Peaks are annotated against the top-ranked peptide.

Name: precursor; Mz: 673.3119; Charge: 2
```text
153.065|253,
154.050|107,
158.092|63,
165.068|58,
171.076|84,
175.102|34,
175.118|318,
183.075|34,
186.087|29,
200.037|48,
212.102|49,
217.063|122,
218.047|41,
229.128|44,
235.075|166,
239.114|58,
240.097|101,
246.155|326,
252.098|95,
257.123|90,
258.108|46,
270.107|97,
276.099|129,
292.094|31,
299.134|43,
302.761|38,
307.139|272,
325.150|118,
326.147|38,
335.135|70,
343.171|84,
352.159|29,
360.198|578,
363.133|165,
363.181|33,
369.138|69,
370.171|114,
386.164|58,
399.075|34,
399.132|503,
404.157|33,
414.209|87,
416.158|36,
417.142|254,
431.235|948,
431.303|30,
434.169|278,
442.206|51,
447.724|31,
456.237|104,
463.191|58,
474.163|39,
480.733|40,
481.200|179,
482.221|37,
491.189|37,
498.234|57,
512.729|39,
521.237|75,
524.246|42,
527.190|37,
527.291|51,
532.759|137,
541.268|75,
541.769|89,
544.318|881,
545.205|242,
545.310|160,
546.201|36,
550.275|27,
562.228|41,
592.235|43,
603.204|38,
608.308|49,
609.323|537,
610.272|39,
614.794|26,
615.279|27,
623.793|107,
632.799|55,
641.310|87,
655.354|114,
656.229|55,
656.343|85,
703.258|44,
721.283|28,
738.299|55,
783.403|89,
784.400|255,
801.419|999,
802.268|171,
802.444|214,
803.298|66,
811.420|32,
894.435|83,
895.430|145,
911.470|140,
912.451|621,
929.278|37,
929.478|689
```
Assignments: y1 +R = 175.118; y2 +A = 246.155; y3 +N = 360.198; y4 +A = 431.235; y5 +L = 544.318; y7 +QE = 801.419; y8 +Q = 929.478; b2 +[Gln->pyro-Glu]-QA = 183.075; b3 +S = 270.107; b4 +M[Oxidation] = 417.142; b5 +Q = 545.205; y1-17 = 158.092; y2-17 = 229.128; y3-17 = 343.171; y4-17 = 414.209; y5-17 = 527.291; y6-18 = 655.354; y7-18 = 783.403; y8-18 = 911.470; y8-17 = 912.451; y8-18^2 = 456.237; b3-18 = 252.098; b4-18 = 399.132; b5-64 = 481.200; b5-18 = 527.190; b6-17 = 656.229; b7-64 = 738.299; parent-64^2 = 641.310; int. AN = 186.087; int. SM[Oxidation]-18 = 217.063; int. SM[Oxidation] = 235.075; int. QE-18 = 240.097; int. QQ = 257.123; int. QE = 258.108; int. M[Oxidation]Q = 276.099; int. SM[Oxidation]Q = 363.133; int. QQE = 386.164; int. M[Oxidation]QQ = 404.157; int. ASM[Oxidation]Q = 434.169; int. SM[Oxidation]QQ = 491.189
First choice: [Gln->pyro-Glu]-QASM[Oxidation]QQELANAR, 0.99
PTMs: cyclisation to pyroglutamate on the N-terminus and oxidation on M4 | Theoretical neutral mass: 1344.6092 Da | Explained intensity: 65% | Bond coverage: 9 of 11 | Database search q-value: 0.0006 | Protein match: Cilia- and flagella-associated protein 45 (CFAP45, A8I9E8) | Location: 369-380 | Taxon: Chlamydomonas reinhardtii | Neutral mass: 1344.609 Da

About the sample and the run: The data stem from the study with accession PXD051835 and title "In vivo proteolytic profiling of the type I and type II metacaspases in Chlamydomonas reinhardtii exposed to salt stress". Species: Chlamydomonas reinhardtii. The sample: material: cells; extract: N-terminal peptides enriched by strong cation exchange; mix: wild type (light label) and metacaspase mutant (heavy label). The protease used was trypsin. Tandem mass spectra were obtained on Q Exactive HF by means of HCD fragmentation.